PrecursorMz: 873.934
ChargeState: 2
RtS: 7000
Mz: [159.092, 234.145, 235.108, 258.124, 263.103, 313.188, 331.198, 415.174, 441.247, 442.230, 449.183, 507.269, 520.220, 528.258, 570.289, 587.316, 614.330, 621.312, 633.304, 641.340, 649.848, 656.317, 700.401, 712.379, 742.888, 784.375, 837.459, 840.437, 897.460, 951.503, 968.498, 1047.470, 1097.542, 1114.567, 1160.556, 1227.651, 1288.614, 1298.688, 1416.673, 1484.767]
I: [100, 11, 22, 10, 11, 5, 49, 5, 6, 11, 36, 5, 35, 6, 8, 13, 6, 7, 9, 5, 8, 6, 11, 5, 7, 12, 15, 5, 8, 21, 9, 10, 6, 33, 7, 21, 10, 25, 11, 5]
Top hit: DFWALYNHIQQPSK
Probability correct: 0.99
Runners-up: nothing close
Mods: none; Theoretical neutral mass: 1745.8526 Da; Matched intensity: 91%; Bonds covered: 11 of 13; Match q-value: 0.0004; Protein's organism: Danio rerio; Order taken from the database: D1-F2, S13-K14
Identified fragments:
| m/z | ion |
|---|---|
| 159.092 | W immonium |
| 234.145 | y2 |
| 235.108 | a2 |
| 258.124 | internal WA |
| 263.103 | b2 |
| 313.188 | y3-H2O |
| 331.198 | y3 |
| 415.174 | internal YNH |
| 441.247 | y4-H2O |
| 442.230 | y4-NH3 |
| 449.183 | b3 |
| 507.269 | internal HIQQ |
| 520.220 | b4 |
| 528.258 | internal LYNH |
| 570.289 | y5-NH3 |
| 587.316 | y5 |
| 614.330 | y10^2 |
| 633.304 | b5 |
| 641.340 | y11-NH3^2 |
| 649.848 | y11^2 |
| 700.401 | y6 |
| 742.888 | y12^2 |
| 837.459 | y7 |
| 951.503 | y8 |
| 1047.470 | b8 |
| 1097.542 | y9-NH3 |
| 1114.567 | y9 |
| 1160.556 | b9 |
| 1227.651 | y10 |
| 1288.614 | b10 |
| 1298.688 | y11 |
| 1416.673 | b11 |
| 1484.767 | y12 |

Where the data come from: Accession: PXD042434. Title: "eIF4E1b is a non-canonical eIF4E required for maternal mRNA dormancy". Sample organism: Danio rerio. Enzyme: trypsin. Precursor fragmentation: HCD.